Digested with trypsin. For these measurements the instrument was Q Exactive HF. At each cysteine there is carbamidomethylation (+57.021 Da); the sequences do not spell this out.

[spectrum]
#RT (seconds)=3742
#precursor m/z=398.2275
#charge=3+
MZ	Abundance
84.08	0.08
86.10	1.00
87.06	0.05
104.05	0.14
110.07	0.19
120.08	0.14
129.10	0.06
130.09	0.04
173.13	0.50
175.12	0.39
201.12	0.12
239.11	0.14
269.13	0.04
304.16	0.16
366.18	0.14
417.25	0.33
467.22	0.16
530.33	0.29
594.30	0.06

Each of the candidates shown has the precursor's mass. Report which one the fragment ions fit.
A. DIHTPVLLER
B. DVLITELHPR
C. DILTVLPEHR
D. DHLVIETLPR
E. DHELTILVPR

A, sequence DIHTPVLLER. Matches among the b and y ions: 6 for A, 1 for B, 1 for C, 2 for D and 1 for E.

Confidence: firm, 99%
Identified fragments: 175.12 [y1]; 304.16 [y2]; 417.25 [y3]; 530.33 [y4]; 366.18 [b3]; 467.22 [b4]; 201.12 [a2]; 239.11 [internal-HT]; 86.10 [immonium L/I]; 110.07 [immonium H]